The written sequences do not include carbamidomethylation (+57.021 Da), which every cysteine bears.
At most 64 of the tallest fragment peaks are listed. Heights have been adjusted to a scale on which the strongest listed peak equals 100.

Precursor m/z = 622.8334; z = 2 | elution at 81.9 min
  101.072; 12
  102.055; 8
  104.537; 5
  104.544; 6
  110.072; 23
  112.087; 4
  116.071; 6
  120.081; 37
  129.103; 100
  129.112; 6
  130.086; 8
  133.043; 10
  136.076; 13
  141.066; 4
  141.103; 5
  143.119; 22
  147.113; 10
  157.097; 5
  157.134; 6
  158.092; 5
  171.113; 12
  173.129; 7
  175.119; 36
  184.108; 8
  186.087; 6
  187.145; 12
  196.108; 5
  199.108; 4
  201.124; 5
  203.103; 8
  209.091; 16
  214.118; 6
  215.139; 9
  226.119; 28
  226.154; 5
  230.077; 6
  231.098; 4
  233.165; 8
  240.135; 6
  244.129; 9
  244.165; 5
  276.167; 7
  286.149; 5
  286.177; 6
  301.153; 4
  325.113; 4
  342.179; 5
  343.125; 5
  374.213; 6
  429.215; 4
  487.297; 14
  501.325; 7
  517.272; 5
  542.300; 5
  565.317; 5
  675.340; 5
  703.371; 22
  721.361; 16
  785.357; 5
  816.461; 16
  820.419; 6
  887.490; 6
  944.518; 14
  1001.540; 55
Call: DKGGALSELAQR
How sure: near certain, 99%
PTMs: none | Molecular formula: C51H89N17O19 | Calculated monoisotopic mass: 1243.6521 Da | Error: +0.1 ppm | Intensity explained: 37% | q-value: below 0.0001 | Source protein: 3-deoxy-D-manno-octulosonate 8-phosphate phosphatase, YrbI family (L490_4326, A0ABR4RLH5) | Protein's organism: Bordetella bronchiseptica | Precursor neutral mass: 1243.652 Da | Residues whose order the peaks leave open: S7-E8, A10-Q11
Interpreted peaks: 175.119 -> y1 | 374.213 -> y3 | 487.297 -> y4 | 703.371 -> y6 | 816.461 -> y7 | 887.490 -> y8 | 944.518 -> y9 | 1001.540 -> y10 | 565.317 -> y11++ | 244.129 -> b2 | 301.153 -> b3 | 429.215 -> b5 | 542.300 -> b6 | 158.092 -> y1-NH3 | 286.149 -> y2-NH3 | 226.119 -> b2-H2O | 186.087 -> internal GGA | 101.072 -> Q immonium | 102.055 -> E immonium | 112.087 -> R-NH3 immonium | 129.112 -> R immonium

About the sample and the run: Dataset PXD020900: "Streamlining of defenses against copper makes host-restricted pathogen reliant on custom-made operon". Sample from Bordetella bronchiseptica. Sample details: material: cells; medium: Stainer-Scholte medium. Cleavage enzyme: trypsin. The peptides were measured on Q Exactive.